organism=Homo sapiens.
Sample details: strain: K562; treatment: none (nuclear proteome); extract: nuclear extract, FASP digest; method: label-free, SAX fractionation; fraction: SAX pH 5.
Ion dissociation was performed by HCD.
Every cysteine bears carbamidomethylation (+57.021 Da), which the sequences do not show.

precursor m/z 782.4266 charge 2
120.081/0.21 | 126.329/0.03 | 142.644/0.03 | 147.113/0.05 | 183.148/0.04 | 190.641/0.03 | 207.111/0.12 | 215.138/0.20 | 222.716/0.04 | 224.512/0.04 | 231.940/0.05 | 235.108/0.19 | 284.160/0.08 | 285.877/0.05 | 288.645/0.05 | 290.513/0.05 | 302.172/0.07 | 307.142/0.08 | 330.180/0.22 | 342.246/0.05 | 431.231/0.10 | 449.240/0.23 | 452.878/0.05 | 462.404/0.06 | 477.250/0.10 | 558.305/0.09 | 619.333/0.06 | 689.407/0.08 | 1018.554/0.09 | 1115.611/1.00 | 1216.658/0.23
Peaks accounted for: 120.081 immonium F, 147.113 y1, 207.111 a2, 215.138 int(IT), 235.108 b2, 284.160 int(SIT-H2O), 302.172 int(SIT), 307.142 y2, 330.180 b3-H2O, 431.231 b4-H2O, 449.240 b4, 477.250 y4, 558.305 y10++, 689.407 y6, 1018.554 y9, 1115.611 y10, 1216.658 y11
Sequences that fit:
1. FSITPLSELVGLCK: 99%
Modified residues: only the fixed ones; Calculated monoisotopic mass: 1562.8378 Da; Mass error: +0.5 ppm; Species: Homo sapiens; Precursor neutral mass: 1562.839 Da; Residues whose order the peaks leave open: F1-S2, L6-E8, L9-V10, G11-L12